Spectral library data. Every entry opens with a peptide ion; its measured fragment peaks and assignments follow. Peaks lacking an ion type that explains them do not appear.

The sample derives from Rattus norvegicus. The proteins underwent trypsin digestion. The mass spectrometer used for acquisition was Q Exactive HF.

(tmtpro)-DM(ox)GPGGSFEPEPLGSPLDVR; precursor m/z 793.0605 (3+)
953.542 100 "y9", 1179.637 70 "y11", 274.188 45 "y2", 743.405 44 "y7", 624.298 38 "b3", 120.081 32 "imm. F", 904.416 24 "b7-H2O", 922.426 23 "b7", 778.372 23 "b5", 1198.537 22 "b9"
835.394 19 "b6", 227.103 17 "internal EP", 599.351 16 "y5", 1134.539 15 "b9-CH4SO", 856.488 14 "y8", 183.149 14 "internal PL-CO", 199.108 13 "internal EP-CO", 567.277 12 "b2", 420.241 10 "b1", 686.384 8 "y6"
1069.495 7 "b8", 721.351 7 "b4", 858.427 6 "b7-CH4SO", 894.431 6 "a7", 175.119 6 "y1", 714.374 5 "b5-CH4SO", 1082.584 5 "y10", 211.144 5 "internal PL", 771.396 5 "b6-CH4SO", 560.300 5 "b3-CH4SO"
1308.679 5 "y12", 277.118 5 "internal FE", 1005.495 5 "b8-CH4SO"
Chance of being right: 99%

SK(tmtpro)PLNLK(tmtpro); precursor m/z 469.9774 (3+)
520.342 100 "b2", 451.320 96 "y1", 678.447 71 "y3", 564.404 38 "y2", 305.215 37 "intact tag", 325.187 18 "internal PLN", 791.531 15 "y4", 503.314 10 "b2-NH3", 661.422 9 "y3-NH3", 492.346 9 "a2"
888.584 6 "y5"
Chance of being right: 99%

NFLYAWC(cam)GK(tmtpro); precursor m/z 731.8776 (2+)
668.372 100 "y3", 375.203 91 "b3", 234.124 76 "a2", 508.341 72 "y2", 262.119 66 "b2", 854.452 65 "y4", 925.489 49 "y5", 451.320 36 "y1", 305.214 30 "intact tag", 159.092 25 "imm. W"
120.081 24 "imm. F", 1088.553 22 "y6", 136.076 21 "imm. Y", 357.192 13 "b3-H2O", 277.155 11 "internal LY", 358.176 10 "b3-NH3", 249.160 9 "internal LY-CO"
Chance of being right: 99%

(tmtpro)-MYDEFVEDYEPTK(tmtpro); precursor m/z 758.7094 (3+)
649.421 100 "y3", 843.388 84 "b4", 990.456 75 "b5", 120.081 40 "imm. F", 136.076 32 "imm. Y", 552.368 27 "y2", 451.320 24 "y1", 714.345 24 "b3", 1333.595 23 "b8", 1089.525 17 "b6"
962.461 11 "a5", 436.255 9 "b1", 251.103 9 "internal YD-CO", 778.463 8 "y4", 760.453 8 "y4-H2O", 1218.567 7 "b7", 599.318 7 "b2", 245.077 6 "internal DE", 344.145 6 "internal VED", 815.393 6 "a4"
305.215 4 "intact tag", 293.113 4 "internal YE", 229.118 3 "internal VE", 279.098 3 "internal YD", 631.410 3 "y3-H2O", 972.445 3 "b5-H2O", 941.525 3 "y5", 408.140 3 "internal YDE", 1061.529 2 "a6"
Chance of being right: 99%